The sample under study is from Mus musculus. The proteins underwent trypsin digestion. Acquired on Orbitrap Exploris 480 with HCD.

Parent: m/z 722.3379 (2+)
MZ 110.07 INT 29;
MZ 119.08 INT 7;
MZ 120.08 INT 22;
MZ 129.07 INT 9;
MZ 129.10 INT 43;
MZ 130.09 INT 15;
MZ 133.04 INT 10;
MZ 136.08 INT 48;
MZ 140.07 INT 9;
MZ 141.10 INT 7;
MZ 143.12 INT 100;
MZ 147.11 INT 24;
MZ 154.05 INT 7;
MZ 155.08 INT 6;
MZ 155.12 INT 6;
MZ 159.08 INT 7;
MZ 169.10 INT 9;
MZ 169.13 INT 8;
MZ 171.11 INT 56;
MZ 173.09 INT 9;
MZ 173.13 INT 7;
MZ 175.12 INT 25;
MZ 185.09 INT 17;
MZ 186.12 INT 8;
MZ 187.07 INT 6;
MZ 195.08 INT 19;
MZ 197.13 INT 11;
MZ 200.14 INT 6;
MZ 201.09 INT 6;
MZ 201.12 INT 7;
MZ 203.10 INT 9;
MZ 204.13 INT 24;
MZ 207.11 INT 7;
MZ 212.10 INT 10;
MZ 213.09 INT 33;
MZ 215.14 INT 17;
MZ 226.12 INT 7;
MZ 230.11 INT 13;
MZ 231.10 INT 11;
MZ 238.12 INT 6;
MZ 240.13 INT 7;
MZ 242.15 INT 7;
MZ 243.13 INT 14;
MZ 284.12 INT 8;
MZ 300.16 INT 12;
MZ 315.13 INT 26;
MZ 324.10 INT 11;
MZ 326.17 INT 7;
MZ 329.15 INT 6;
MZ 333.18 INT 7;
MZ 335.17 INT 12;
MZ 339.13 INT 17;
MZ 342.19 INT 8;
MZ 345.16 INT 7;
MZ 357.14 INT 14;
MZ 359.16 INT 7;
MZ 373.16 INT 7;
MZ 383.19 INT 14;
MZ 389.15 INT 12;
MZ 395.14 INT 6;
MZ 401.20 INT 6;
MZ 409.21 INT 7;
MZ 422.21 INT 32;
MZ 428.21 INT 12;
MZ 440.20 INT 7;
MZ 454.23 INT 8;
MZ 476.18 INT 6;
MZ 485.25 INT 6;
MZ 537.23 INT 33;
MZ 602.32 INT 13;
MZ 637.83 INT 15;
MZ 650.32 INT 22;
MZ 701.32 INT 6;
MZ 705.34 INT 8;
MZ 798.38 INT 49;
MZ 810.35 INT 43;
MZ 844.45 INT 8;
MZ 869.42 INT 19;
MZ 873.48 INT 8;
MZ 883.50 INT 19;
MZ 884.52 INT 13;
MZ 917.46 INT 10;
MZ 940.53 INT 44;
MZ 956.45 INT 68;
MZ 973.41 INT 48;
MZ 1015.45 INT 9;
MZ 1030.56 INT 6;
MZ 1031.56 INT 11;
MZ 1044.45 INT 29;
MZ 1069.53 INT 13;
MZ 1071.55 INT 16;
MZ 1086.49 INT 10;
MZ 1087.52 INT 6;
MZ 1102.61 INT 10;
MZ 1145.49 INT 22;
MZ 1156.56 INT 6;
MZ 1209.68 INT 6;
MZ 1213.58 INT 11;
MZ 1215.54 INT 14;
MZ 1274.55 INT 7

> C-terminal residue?
R, that is, arginine.

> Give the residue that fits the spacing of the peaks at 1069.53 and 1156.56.
The gap comes to 87.03. The residue that fits is serine (S), residue mass 87.03.

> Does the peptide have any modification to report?
No.

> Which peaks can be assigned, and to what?
956.45 -> y8+, 798.38 -> y6+, 136.08 -> immonium Y, 213.09 -> b2-H2O+, 175.12 -> y1+, 120.08 -> immonium F, 869.42 -> y7+, 357.14 -> b4-H2O+, 1069.53 -> y9+, 231.10 -> b2+, 1213.58 -> y11+, 203.10 -> a2+, 485.25 -> y3+, 1156.56 -> y10+, 701.32 -> y5+

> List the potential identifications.
ETGSISAPSEYFR
Chance of being right: 99%

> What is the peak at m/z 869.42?
You are looking at y7+ at m/z 869.42, which corresponds to the last 7 residues (APSEYFR), charge 1+.

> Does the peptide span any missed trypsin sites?
None present.

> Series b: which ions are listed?
b2.

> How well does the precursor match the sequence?
The calculated m/z equals 722.3412; accordingly, the error equals -4.5 ppm.